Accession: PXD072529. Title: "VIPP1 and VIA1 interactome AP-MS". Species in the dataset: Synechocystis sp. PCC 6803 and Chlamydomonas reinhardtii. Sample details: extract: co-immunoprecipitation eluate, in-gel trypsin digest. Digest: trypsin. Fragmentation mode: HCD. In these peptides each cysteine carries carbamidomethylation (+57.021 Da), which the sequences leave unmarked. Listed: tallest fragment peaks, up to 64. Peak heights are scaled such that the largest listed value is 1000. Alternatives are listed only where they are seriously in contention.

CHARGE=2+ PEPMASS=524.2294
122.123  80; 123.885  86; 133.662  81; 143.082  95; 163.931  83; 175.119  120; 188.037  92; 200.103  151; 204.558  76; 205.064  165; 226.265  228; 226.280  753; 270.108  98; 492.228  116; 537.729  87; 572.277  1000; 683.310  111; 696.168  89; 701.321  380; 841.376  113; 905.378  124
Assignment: AAGM[Oxidation]EPGQDR, firm
Calculated mass: 1046.4451 Da; Precursor error: -0.8 ppm; Species: Chlamydomonas reinhardtii; Neutral mass: 1046.444 Da; Order not fixed by the main ion series: P6-D9
Peak identities: y1 = 175.119, y5 = 572.277, y6 = 701.321, y8 = 905.378, b2 = 143.082, b3 = 200.103, y6-H2O = 683.310, y8-CH4SO = 841.376, prec-CH4SO++ = 492.228, GM[Oxidation] internal = 205.064